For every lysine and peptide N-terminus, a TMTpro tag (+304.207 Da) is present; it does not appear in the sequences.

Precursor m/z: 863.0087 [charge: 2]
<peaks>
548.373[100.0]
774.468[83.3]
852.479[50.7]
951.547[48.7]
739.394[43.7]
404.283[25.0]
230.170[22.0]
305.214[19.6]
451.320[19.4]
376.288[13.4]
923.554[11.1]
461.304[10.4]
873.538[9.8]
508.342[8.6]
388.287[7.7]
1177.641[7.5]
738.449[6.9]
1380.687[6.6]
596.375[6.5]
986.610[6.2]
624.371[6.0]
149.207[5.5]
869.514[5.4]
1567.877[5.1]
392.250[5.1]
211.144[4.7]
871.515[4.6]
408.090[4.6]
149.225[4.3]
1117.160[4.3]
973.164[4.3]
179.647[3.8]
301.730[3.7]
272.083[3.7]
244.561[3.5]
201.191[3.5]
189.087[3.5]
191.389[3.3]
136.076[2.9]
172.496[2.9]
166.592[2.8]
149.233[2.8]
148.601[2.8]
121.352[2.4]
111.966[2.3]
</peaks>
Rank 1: VGYDLVPEPK
Match probability: 0.99
Molecular formula: C68[13C]14H131N13[15N]4O22
Monoisotopic mass: 1724.0006 Da
Precursor mass error: +1.3 ppm
Intensity explained: 76%
From protein: Cytochrome c oxidase subunit 5A, mitochondrial (Cox5a, P12787)
Protein's organism: Mus musculus
Precursor neutral mass: 1724.003 Da
Peptide ends: one end was not made by the enzyme
Stretches of unproven order: P7-E8
What each peak is: 548.373 (y2) | 774.468 (y4) | 852.479 (b5) | 951.547 (b6) | 739.394 (b4) | 404.283 (b1) | 305.214 (intact tag) | 451.320 (y1) | 376.288 (a1) | 923.554 (a6) | 461.304 (b2) | 873.538 (y5) | 1177.641 (b8) | 596.375 (a3) | 624.371 (b3) | 136.076 (imm(Y))

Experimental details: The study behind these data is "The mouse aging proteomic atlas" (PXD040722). In terms of species, the sample is from Mus musculus. Experimental condition: strain: C57BL/6J; genotype: wild type; mixed in run: ages 6, 15, 24 and 30 months. enzyme=trypsin. For these measurements the instrument was Orbitrap Fusion Lumos.